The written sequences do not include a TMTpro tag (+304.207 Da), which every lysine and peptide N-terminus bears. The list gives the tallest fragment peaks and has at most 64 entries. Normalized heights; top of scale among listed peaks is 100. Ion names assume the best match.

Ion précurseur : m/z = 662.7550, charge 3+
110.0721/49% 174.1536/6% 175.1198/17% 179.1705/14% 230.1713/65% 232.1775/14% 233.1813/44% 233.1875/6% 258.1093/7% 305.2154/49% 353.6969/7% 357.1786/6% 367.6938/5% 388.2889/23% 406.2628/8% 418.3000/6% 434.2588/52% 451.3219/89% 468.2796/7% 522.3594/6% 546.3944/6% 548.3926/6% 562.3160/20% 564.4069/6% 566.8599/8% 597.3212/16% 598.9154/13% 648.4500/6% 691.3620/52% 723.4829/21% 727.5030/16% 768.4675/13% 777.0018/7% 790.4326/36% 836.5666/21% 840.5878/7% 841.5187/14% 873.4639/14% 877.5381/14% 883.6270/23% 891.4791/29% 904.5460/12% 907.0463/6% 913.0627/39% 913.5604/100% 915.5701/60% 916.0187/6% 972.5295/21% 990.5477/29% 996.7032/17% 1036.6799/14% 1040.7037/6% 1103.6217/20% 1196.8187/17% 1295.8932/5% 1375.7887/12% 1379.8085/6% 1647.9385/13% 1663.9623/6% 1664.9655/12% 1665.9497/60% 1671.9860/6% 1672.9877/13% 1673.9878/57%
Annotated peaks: 451.32 [y1 +K]; 883.63 [y2 +K]; 996.70 [y3 +L]; 548.39 [y4^2+ +V]; 1196.82 [y5 +T]; 598.92 [y5^2+]; 1295.89 [y6 +V]; 648.45 [y6^2+]; 777.00 [y8^2+ +QE]; 434.26 [b1 +E]; 562.32 [b2 +Q]; 691.36 [b3 +E]; 790.43 [b4 +V]; 891.48 [b5 +T]; 990.55 [b6 +V]; 1103.62 [b7 +L]; 768.47 [b8^2+ +K]; 873.46 [b5-H2O]; 972.53 [b6-H2O]; 406.26 [a1]; 357.18 [QEV internal]; 305.22 [cleaved tag]
Candidate: EQEVTVLKK (99%)
Modifications: only the fixed ones; Theoretical neutral mass: 1985.2343 Da; Mass error: +4.5 ppm; Bond coverage: 8 of 8; From protein: Myosin-11 (Myh11, O08638); Taxon: Mus musculus; Order taken from the database: none

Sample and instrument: Biological source: Mus musculus. Sample details: run type: fraction series; material: white adipose tissue; fraction: basic pH reverse phase fraction 34. The digest was prepared with trypsin. Instrument: Q Exactive HF; fragmentation: HCD.